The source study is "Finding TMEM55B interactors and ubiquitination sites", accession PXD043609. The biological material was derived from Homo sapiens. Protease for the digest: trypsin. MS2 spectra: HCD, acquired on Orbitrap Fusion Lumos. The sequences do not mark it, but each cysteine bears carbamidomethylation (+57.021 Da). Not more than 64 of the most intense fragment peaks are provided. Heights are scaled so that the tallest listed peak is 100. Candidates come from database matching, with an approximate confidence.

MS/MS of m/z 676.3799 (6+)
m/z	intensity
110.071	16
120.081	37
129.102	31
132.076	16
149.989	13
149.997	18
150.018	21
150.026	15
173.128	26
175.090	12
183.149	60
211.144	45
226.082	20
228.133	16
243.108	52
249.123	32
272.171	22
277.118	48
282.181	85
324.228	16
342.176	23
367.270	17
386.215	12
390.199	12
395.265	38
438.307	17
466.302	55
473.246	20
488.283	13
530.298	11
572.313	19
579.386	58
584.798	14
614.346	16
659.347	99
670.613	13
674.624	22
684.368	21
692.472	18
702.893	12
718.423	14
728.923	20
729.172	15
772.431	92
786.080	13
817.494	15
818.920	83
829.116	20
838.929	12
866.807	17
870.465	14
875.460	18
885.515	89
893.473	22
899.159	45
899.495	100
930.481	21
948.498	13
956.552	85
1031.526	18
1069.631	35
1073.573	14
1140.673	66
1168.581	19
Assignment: NQVPKEHLLVSIPLLINHLQAESIVVHTYAAHALER, probability 90%
PTMs: none; Share of listed intensity explained: 24%; Bonds covered: 10 of 35; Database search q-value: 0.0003; From protein: Exportin-2 (CSE1L, P55060); Precursor neutral mass: 4052.236 Da
Interpreted peaks: {"immonium H": 110.071, "b2-NH3+": 226.082, "b2+": 243.108, "int(IPL)": 324.228, "b3+": 342.176, "y10+++": 390.199, "y4+": 488.283, "b9++": 530.298, "y10++": 584.798, "b11-H2O++": 614.346, "int(PKEHLL)": 718.423, "y22+++": 829.116, "y23+++": 866.807, "y16-NH3++": 875.460, "y24+++": 899.159, "y24+++ 13C": 899.495, "y8+": 930.481, "y9+": 1031.526, "y10+": 1168.581}